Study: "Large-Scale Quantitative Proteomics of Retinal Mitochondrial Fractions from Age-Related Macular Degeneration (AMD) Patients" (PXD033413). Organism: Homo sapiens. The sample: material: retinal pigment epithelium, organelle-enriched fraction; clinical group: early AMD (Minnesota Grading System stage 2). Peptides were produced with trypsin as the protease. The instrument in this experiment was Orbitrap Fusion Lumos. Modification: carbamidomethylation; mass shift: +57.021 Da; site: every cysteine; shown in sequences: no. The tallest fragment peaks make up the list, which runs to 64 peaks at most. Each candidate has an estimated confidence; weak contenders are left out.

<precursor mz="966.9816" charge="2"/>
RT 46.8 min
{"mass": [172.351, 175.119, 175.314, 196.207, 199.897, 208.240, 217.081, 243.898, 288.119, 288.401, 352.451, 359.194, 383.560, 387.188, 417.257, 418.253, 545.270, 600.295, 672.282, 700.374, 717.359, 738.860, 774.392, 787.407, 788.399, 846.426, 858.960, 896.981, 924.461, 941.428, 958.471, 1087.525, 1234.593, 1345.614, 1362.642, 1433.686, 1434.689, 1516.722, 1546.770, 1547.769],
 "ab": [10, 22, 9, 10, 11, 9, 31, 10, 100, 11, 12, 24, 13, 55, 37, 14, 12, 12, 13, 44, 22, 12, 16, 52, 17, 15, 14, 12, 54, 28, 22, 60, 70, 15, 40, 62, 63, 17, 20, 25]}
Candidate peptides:
  SEAVIAQFYHSPADNKR - 99%
Mods: none | Theoretical neutral mass: 1931.9490 Da | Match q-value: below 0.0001 | From protein: Sortilin-related receptor (SORL1, Q92673) | Position in protein: 160-176 | Species: Homo sapiens | Precursor neutral mass: 1931.949 Da
Assigned peaks: 175.119 (y1) | 417.257 (y3) | 700.374 (y6) | 787.407 (y7) | 924.461 (y8) | 1087.525 (y9) | 1234.593 (y10) | 1362.642 (y11) | 1433.686 (y12) | 717.359 (y12++) | 1546.770 (y13) | 858.960 (y15++) | 217.081 (b2) | 288.119 (b3) | 387.188 (b4) | 846.426 (b8) | 1516.722 (b14) | 1345.614 (y11-NH3) | 359.194 (a4) | 958.471 (prec-NH3++) | 1434.689 (y12 13C) | 1547.769 (y13 13C)